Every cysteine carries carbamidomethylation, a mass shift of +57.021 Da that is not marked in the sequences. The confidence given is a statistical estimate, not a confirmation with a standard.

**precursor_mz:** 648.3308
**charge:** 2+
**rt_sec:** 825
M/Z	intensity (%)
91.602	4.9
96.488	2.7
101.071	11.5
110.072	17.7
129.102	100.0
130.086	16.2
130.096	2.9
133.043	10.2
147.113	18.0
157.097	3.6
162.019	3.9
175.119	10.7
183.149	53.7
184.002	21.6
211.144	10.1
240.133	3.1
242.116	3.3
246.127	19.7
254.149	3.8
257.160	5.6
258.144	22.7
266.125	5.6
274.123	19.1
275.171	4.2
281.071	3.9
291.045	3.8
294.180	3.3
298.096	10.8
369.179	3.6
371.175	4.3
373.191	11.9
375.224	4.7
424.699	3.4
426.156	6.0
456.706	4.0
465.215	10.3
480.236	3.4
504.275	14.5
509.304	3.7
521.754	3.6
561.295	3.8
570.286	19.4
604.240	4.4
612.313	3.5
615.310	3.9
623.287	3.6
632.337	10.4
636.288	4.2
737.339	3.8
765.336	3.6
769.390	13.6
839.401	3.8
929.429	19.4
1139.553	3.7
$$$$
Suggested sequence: GVPICHQTQQK
Estimated probability: 0.99
Monoisotopic mass: 1294.6452 Da; Share of listed intensity explained: 79%; Cleavages seen: 8 of 10; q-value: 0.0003; Source protein: Loricrin (LORICRIN, P23490); Position in protein: 294-304; Observed mass: 1294.647 Da
Labelled peaks: 129.102 is a2; 183.149 is int(PI-CO); 258.144 is y2-NH3; 246.127 is int(IC-CO); 570.286 is y9^2; 929.429 is y7; 274.123 is int(IC); 147.113 is y1; 110.072 is imm H; 130.086 is y1-NH3; 504.275 is y4; 769.390 is y6; 101.071 is imm Q; 298.096 is int(CH); 632.337 is y5; 465.215 is y7^2; 133.043 is imm C(cam); 211.144 is int(PI); 426.156 is int(CHQ); 257.160 is y2-H2O; 266.125 is int(HQ); 371.175 is int(PIC); 636.288 is int(PICHQ); 275.171 is y2; 456.706 is y7-NH3^2; 615.310 is y5-NH3; 254.149 is b3; 737.339 is int(PICHQT); 1139.553 is y9; 521.754 is y8^2; 157.097 is b2

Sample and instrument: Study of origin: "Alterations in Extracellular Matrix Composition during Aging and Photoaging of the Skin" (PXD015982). Species: Homo sapiens. Recorded for this sample: material: skin, hip; extract: cellular fraction (NaCl/CHAPS). Protein cleavage by trypsin. Run on LTQ Orbitrap Velos.